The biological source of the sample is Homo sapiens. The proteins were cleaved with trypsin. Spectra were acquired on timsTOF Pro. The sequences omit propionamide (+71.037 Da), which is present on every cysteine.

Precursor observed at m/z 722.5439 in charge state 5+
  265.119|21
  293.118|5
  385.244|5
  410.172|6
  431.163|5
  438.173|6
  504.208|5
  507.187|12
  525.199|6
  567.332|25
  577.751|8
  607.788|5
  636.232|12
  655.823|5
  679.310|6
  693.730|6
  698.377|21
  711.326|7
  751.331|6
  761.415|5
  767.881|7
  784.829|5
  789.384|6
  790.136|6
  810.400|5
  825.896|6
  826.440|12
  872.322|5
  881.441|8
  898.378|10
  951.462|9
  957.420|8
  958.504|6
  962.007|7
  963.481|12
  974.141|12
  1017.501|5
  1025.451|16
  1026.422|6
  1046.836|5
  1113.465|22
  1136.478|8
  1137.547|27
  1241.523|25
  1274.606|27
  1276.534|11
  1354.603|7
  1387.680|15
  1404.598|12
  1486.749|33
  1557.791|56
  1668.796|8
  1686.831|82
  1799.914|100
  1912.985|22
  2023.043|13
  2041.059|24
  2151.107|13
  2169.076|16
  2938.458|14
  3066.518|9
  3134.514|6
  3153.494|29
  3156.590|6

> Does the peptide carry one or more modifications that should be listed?
None to report.

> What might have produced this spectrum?
EYYSEADASHCIQQILEAVLHCHQMGVVHR
Estimated confidence: firm, 99%
Next best: nothing close

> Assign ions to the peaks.
- a2, 265.119
- b2, 293.118
- b3-H2O, 438.173
- b4-H2O, 525.199
- y5, 567.332
- y6, 698.377
- y19^3+, 761.415
- b13^2+, 784.829
- y7, 826.440
- y8, 963.481
- y9, 1137.547
- y10, 1274.606
- y11, 1387.680
- y12, 1486.749
- y13, 1557.791
- y14-H2O, 1668.796
- y14, 1686.831
- y15, 1799.914
- y16, 1912.985
- y17-H2O, 2023.043
- y17, 2041.059
- y18-H2O, 2151.107
- y18, 2169.076
- y26, 3066.518
- y27, 3153.494

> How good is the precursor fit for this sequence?
The m/z calculates to 722.5425, so the error is +2.0 ppm.

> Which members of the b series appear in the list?
b2 and b13.

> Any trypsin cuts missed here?
No.

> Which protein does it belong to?
Calcium/calmodulin-dependent protein kinase type II subunit beta (CAMK2B, Q13554), residues 106 to 135; it is shared, with other genes numbering 1.